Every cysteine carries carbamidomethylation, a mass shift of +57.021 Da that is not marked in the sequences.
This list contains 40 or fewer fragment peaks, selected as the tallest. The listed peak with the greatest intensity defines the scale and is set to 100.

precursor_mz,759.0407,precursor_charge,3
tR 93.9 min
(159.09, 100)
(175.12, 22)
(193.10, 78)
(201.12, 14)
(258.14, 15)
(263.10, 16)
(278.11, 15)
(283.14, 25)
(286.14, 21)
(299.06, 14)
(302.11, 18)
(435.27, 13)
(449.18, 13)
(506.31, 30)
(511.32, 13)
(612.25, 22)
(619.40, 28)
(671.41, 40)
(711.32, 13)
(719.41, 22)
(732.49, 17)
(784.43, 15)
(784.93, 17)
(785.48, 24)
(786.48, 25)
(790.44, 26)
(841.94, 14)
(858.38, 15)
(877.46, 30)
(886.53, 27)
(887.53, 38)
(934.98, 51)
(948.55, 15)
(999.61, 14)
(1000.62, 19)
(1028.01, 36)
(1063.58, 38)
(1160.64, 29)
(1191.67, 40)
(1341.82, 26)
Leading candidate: GYWDADYNVKDTDILALFR
Probability: 99%
Formula: C105H151N25O32 | Calculated monoisotopic mass: 2274.0957 Da | Precursor error: +2.0 ppm | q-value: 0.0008 | Source protein: Ribulose bisphosphate carboxylase large chain (rbcL, D1J7D6) | Organism: Ectocarpus siliculosus | Measured neutral mass: 2274.100 Da | Cleavage: one end was not made by the enzyme | Residues the ladder does not order: G1-Y2, Y7-V9, T12-D13, L17-F18
What each peak is:
mz,ion
159.09,imm. W
175.12,y1
193.10,a2
278.11,int YN
435.27,y3
506.31,y4
619.40,y5
732.49,y6
784.43,y13^2
784.93,y13^2 isotope
841.94,y14^2
877.46,y15^2
934.98,y16^2
948.55,y8
1028.01,y17^2
1063.58,y9
1191.67,y10

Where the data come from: The sample material stems from Ectocarpus siliculosus. The digestion used trypsin. Spectra were recorded on Q Exactive HF-X using HCD fragmentation.